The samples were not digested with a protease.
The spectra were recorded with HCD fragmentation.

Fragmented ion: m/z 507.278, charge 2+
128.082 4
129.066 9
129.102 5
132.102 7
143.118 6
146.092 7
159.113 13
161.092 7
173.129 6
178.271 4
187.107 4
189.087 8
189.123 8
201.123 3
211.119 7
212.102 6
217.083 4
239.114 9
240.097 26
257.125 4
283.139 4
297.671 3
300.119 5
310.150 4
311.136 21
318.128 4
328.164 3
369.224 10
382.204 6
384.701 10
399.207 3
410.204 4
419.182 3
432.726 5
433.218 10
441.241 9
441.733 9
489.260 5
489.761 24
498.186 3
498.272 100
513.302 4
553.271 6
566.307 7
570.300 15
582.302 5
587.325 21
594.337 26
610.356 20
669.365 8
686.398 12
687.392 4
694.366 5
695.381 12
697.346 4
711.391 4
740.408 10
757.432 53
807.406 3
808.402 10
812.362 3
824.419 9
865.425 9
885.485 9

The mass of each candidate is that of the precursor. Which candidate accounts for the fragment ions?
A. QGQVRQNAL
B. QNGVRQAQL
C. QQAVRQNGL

Candidate C.

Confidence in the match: very high, 99%
Fragment assignments: 132.10 is y(1)+, 189.12 is y(2)+, 587.33 is y(5)+, 686.40 is y(6)+, 757.43 is y(7)+, 885.49 is y(8)+, 257.13 is b(2)+, 328.16 is b(3)+, 711.39 is b(6)+, 441.73 is b(8)++, 570.30 is y(5)-NH3+, 669.37 is y(6)-NH3+, 740.41 is y(7)-NH3+, 239.11 is b(2)-H2O+, 240.10 is b(2)-NH3+, 310.15 is b(3)-H2O+, 311.14 is b(3)-NH3+, 410.20 is b(4)-NH3+, 566.31 is b(5)-NH3+, 694.37 is b(6)-NH3+, 807.41 is b(7)-H2O+, 808.40 is b(7)-NH3+, 865.43 is b(8)-NH3+, 432.73 is b(8)-H2O++, 433.22 is b(8)-NH3++, 498.27 is prec-H2O++
Likely co-fragmented peptide: TSETPQPPR/2 at m/z 506.76, with 189.09 is b(2)+, 318.13 is b(3)+, 369.22 is y(3)+, 594.34 is y(5)+, 695.38 is y(6)+